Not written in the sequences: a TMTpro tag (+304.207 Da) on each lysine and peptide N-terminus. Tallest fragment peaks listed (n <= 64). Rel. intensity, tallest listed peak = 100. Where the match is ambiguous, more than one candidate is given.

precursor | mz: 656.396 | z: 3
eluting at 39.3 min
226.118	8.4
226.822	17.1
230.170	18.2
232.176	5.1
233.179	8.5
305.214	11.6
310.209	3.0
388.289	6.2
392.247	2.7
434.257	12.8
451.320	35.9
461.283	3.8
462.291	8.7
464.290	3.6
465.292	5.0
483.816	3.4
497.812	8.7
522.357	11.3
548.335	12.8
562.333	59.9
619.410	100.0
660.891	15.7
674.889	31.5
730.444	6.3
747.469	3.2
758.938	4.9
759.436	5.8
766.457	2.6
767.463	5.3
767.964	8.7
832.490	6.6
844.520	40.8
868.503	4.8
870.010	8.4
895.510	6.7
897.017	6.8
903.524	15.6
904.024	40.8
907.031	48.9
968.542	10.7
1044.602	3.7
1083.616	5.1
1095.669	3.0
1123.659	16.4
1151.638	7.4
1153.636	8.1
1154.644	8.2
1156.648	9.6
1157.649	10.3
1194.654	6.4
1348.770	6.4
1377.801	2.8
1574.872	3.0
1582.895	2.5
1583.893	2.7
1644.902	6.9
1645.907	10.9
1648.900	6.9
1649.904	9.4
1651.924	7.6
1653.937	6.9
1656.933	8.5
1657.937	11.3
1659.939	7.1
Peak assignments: 451.320 y1 +K | 522.357 y2 +A | 619.410 y3 +P | 310.209 y3^2+ | 747.469 y4 +Q | 844.520 y5 +P | 1044.602 y7 +AE | 767.463 y9^2+ +GK | 434.257 b1 +E | 462.291 b3^2+ +GK | 497.812 b4^2+ +A | 1123.659 b5 +E | 562.333 b5^2+ | 1348.770 b7 +PQ | 674.889 b7^2+ | 758.938 b9^2+ +PA | 730.444 y4-17 | 1095.669 a5 | 226.118 internal-PQ | 305.214 intact tag | 759.436 b9^2+ iso1 | 767.964 y9^2+ iso1
Likeliest peptide: EGKAEPQPAK 99%
Cleavages seen: 8 of 9
Protein match: Putative K(+)-stimulated pyrophosphate-energized sodium pump (ppa, Q6MMC1)
Location: 552-561
Protein's organism: Bdellovibrio bacteriovorus
Measured neutral mass: 1966.166 Da

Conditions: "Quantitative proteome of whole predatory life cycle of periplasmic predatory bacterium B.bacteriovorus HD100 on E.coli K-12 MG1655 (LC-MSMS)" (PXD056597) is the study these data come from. Species sampled: Bdellovibrio bacteriovorus HD100. The peptides result from digestion with trypsin. Measured on Orbitrap Fusion Lumos.